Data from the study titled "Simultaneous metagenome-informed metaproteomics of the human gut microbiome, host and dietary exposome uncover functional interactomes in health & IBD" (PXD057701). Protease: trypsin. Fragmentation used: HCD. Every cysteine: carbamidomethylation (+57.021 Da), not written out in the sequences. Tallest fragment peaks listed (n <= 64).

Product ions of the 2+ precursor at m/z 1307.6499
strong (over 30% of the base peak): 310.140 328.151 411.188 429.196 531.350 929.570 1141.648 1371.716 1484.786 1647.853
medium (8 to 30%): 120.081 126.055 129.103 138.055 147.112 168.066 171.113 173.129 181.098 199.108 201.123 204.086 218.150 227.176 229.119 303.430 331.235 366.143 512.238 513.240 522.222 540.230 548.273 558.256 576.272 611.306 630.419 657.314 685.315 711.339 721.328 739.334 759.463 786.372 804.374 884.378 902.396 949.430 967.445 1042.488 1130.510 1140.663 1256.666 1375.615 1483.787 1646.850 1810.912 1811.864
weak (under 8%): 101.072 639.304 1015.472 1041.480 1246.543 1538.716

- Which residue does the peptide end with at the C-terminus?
  Lysine, K.

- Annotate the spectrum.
  y1	147.112
y2	218.150
y3	331.235
y5	531.350
y6	630.419
y7	759.463
y9	929.570
y11	1141.648
y12	1256.666
y13	1371.716
y14	1484.786
y15	1647.853
y16	1810.912
b2	229.119
b6	657.314
b7	804.374
b8	967.445
b9	1130.510
y1-H2O	129.103
b6-H2O	639.304
b7-H2O	786.372
b8-H2O	949.430
a2	201.123
int GL	171.113
int PT-H2O	181.098
int PT	199.108
int II	227.176
int EPT-H2O	310.140
int EPT	328.151
int PTET	429.196
int PN[+0.9840]GLE	512.238
int PTETF	576.272
int PN[+0.9840]GLEV	611.306
int PTETFY	739.334
imm(F)	120.081

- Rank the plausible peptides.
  {"VEPTETFYYIDDPN[+0.9840]GLEVSIIAK": 0.98}